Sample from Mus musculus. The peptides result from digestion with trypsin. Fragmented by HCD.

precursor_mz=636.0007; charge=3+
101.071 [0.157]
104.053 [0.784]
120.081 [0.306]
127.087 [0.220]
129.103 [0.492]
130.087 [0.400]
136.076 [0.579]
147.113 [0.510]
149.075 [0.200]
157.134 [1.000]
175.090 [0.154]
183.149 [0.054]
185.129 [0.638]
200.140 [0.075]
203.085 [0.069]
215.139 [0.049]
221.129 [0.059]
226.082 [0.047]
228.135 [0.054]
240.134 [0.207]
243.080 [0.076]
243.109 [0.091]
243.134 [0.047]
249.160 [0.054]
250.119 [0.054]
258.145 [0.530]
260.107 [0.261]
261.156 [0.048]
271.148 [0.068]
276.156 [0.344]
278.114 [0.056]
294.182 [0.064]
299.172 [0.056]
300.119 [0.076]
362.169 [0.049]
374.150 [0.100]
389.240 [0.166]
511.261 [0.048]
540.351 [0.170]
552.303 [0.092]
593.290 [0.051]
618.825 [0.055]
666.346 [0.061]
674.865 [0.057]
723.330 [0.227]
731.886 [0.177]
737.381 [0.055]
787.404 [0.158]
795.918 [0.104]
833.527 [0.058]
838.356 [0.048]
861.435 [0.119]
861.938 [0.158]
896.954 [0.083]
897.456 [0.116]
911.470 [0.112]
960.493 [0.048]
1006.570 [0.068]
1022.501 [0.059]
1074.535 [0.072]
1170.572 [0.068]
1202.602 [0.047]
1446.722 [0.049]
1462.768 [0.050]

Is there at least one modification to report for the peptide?
No modification to report.

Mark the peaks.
[(147.113, "y1"), (276.156, "y2"), (389.240, "y3"), (552.303, "y4"), (666.346, "y5"), (737.381, "y6"), (1006.570, "y8"), (674.865, "y11²⁺"), (1462.768, "y12"), (731.886, "y12²⁺"), (795.918, "y13²⁺"), (861.435, "y14²⁺"), (896.954, "y15²⁺"), (185.129, "b2"), (129.103, "y1-H2O"), (130.087, "y1-NH3"), (258.145, "y2-H2O"), (787.404, "y13-NH3²⁺"), (157.134, "a2"), (175.090, "int AM-CO"), (200.140, "int NL-CO"), (203.085, "int AM"), (215.139, "int LE-CO"), (228.135, "int NL"), (243.109, "int QN"), (243.134, "int LE"), (250.119, "int NY-CO"), (260.107, "int MQ"), (278.114, "int NY"), (299.172, "int LAN"), (374.150, "int MQN"), (101.071, "immonium Q"), (104.053, "immonium M"), (136.076, "immonium Y"), (861.938, "y14²⁺ 13C"), (897.456, "y15²⁺ 13C")]

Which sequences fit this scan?
LAMQNLNDRLANYLEK, firm, 99%

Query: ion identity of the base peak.
What appears at m/z 157.134 is a2, namely the first 2 residues (LA), charge 1+, minus CO.

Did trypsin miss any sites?
The enzyme failed to cut after R9, giving a count of 1.

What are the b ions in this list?
b2.